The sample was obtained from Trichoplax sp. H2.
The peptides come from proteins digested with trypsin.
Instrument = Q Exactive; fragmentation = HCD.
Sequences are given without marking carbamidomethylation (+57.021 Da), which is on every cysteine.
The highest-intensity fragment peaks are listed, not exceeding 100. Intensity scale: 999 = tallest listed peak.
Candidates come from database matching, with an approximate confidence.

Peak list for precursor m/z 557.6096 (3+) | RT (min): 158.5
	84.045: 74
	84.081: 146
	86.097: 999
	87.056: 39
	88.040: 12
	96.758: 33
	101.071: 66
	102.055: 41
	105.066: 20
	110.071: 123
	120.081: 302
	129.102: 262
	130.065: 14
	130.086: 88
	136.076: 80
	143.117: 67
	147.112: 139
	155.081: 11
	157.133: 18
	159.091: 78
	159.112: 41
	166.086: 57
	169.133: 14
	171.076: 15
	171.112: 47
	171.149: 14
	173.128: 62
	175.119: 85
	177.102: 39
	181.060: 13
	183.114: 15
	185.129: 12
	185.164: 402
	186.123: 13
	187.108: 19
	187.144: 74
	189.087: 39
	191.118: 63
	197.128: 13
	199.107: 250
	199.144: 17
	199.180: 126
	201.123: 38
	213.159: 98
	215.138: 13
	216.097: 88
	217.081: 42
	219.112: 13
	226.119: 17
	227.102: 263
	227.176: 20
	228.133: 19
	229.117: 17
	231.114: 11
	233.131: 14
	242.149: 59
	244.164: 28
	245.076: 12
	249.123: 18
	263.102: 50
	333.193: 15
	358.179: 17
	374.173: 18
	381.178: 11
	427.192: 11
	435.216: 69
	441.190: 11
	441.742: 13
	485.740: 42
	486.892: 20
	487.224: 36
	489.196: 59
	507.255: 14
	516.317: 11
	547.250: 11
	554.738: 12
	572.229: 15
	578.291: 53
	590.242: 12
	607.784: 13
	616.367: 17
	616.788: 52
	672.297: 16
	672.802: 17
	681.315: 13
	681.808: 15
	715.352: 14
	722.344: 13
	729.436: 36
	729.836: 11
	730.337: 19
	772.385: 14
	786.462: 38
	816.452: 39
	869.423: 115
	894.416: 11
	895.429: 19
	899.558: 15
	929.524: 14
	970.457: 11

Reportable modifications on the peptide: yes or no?
No modifications to list.

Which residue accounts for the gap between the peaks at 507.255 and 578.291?
The gap equals 71.036 and corresponds to alanine (A), which has a residue mass of 71.037.

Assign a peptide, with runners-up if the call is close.
* VIPEFDTPGHASSWK | confident, 99%

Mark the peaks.
imm. E-H2O	84.05
imm. K-NH3	84.08
imm. L/I	86.10
imm. D	88.04
imm. E	102.06
imm. H	110.07
imm. F	120.08
y1-H2O	129.10
y1-NH3	130.09
y1	147.11
internal PG	155.08
imm. W	159.09
internal TP-CO	171.11
a2	185.16
internal DT-CO	189.09
internal TP	199.11
b2	213.16
internal DT	217.08
internal PE	227.10
internal FD	263.10
y2	333.19
y6²⁺	358.18
internal PEF	374.17
y8²⁺	435.22
y9²⁺	485.74
y13³⁺	486.89
internal PEFD	489.20
y4	507.26
y5	578.29
internal PEFDT	590.24
y11-H2O²⁺	607.78
y11²⁺	616.79
y12-H2O²⁺	672.30
y12-NH3²⁺	672.80
y12²⁺	681.32
y6	715.35
y13²⁺	729.84
y13²⁺ iso1	730.34
y8	869.42